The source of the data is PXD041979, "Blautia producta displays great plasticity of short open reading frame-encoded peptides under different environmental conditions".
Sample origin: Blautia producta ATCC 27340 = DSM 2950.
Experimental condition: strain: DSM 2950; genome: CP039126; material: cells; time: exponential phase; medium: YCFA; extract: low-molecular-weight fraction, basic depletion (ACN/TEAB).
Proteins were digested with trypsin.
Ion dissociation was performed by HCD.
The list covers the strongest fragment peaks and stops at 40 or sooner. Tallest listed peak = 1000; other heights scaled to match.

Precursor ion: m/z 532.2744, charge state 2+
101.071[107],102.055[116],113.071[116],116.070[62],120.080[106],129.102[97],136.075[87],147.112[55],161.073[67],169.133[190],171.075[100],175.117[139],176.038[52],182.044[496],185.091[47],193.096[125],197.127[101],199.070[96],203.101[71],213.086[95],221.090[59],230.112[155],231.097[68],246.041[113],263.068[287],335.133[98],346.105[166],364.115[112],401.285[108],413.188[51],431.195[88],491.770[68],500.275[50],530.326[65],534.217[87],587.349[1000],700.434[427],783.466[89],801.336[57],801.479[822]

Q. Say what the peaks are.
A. 175.117 is y1+, 401.285 is y3+, 530.326 is y4+, 587.349 is y5+, 700.434 is y6+, 801.479 is y7+, 263.068 is b2+, 364.115 is b3+, 534.217 is b5+, 783.466 is y7-H2O+, 199.070 is b2-CH4SO+, 346.105 is b3-H2O+, 500.275 is p-CH4SO++, 102.055 is E immonium

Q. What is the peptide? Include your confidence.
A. DM(+15.99)TIGELLR
Estimated confidence: 0.99
Other contenders: -

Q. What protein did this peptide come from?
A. DUF1858 domain-containing protein (GXM18_22615, A0ABX6JGS8), residues 7 to 15.

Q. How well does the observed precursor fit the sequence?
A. Calc. m/z 532.2762, error -3.5 ppm.

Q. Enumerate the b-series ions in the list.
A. b2, b3 and b5.

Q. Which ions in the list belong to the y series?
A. y1, y3, y4, y5, y6 and y7.